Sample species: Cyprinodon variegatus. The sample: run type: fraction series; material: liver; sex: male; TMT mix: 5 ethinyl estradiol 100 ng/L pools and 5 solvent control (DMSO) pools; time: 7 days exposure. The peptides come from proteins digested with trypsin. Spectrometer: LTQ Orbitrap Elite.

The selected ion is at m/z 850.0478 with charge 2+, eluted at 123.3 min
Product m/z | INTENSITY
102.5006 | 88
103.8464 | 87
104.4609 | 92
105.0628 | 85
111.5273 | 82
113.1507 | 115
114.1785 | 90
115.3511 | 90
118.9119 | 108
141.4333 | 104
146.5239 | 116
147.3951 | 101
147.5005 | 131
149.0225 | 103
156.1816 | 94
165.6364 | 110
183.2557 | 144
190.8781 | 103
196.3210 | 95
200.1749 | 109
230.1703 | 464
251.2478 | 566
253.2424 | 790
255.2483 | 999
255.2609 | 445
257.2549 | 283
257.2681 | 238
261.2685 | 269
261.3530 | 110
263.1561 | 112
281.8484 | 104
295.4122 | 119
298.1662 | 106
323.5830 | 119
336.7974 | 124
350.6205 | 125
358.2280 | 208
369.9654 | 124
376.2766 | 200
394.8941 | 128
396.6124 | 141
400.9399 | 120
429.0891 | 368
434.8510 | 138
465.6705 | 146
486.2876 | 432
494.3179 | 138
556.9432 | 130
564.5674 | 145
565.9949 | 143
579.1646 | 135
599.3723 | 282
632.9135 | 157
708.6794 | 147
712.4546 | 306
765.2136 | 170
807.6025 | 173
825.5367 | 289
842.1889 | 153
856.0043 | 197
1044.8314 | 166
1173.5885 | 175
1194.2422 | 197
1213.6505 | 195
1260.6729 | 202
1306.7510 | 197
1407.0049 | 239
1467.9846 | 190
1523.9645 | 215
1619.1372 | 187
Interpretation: [TMT6plex]-QQILLATQVVK[TMT6plex]
Assignment confidence: 90%
Mass error: +0.1 ppm
Explained intensity: 17%
Backbone bonds with an ion: 6 of 10
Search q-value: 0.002
Neutral mass: 1698.081 Da
Stretches of unproven order: A6-V10
Fragment annotation:
| m/z | ion |
|---|---|
| 376.2766 | y1 +K[TMT6plex] |
| 494.3179 | y7++ |
| 358.2280 | b1 +[TMT6plex]-Q |
| 486.2876 | b2 +Q |
| 599.3723 | b3 +I |
| 712.4546 | b4 +L |
| 825.5367 | b5 +L |
| 230.1703 | intact tag |